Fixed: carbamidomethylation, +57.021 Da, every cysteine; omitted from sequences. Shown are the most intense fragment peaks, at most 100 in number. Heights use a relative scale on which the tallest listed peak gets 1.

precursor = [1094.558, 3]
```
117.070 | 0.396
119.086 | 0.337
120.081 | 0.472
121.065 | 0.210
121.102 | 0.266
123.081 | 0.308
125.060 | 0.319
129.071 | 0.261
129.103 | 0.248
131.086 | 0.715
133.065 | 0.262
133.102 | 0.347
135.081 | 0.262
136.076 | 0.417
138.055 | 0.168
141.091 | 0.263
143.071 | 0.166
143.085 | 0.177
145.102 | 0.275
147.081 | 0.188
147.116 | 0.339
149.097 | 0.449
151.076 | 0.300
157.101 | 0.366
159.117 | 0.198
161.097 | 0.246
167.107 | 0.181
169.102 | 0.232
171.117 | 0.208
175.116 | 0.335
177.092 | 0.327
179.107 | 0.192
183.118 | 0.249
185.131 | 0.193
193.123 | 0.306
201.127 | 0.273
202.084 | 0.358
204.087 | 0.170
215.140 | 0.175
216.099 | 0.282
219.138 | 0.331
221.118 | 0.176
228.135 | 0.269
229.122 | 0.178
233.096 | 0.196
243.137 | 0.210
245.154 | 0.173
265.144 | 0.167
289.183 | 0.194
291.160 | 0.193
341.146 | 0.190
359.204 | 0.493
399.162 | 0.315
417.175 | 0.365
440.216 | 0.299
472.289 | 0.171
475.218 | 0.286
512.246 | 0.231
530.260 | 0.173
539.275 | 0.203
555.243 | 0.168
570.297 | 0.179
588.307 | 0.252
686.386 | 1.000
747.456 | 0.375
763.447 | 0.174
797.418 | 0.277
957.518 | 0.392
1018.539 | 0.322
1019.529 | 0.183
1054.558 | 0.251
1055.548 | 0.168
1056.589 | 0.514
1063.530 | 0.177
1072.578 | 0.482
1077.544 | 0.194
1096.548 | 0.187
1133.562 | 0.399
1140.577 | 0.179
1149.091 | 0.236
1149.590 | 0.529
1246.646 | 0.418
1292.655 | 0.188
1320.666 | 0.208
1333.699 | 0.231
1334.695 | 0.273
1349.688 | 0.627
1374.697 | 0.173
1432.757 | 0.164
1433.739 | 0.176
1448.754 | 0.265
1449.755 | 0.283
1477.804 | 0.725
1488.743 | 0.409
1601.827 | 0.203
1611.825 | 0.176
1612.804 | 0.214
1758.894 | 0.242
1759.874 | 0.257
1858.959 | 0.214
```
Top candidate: NSNTLLNLDPENVVFYVGGYPP[Oxidation]DFKLPSR, 35%; else NSNTLLNLDPENVVFYVGGYP[Oxidation]PDFKLPSR, 35%
Interpreted peaks under the best match: 1349.688 is y12, 1149.590 is y20²⁺ 13C, 359.204 is y3, 1072.578 is y9, 120.081 is immonium F, 136.076 is immonium Y, 957.518 is y8-H2O, 747.456 is y6, 417.175 is b4, 202.084 is b2, 175.116 is y1, 399.162 is b4-H2O, 440.216 is internal-NLDP, 1449.755 is y13 13C, 797.418 is y14-H2O²⁺, 228.135 is y4-NH3²⁺, 1448.754 is y13, 1054.558 is y9-H2O, 1758.894 is y15, 1149.091 is y20²⁺, 512.246 is b5-H2O, 341.146 is internal-PEN, 1292.655 is y11, 1140.577 is y20-NH3²⁺, 1611.825 is y14, 530.260 is b5, 472.289 is y4, 1055.548 is y9-NH3

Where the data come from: Taxon: Homo sapiens. Cells grown 72 h, crosslinked with DTBP, lysed in RIPA, cell bodies washed off, adhesion complexes scraped, acetone-precipitated, in-gel trypsin digested; nanoLC-MS/MS (UltiMate 3000, Q Exactive HF, 60 min gradient), Mascot/Scaffold spectral counting. Sample conditions: material: integrin adhesion complexes from keratinocytes; time: 72 h culture; extract: DTBP-crosslinked integrin adhesion complex isolation, in-gel trypsin digestion. Proteins were digested with trypsin. MS/MS acquired on Q Exactive HF.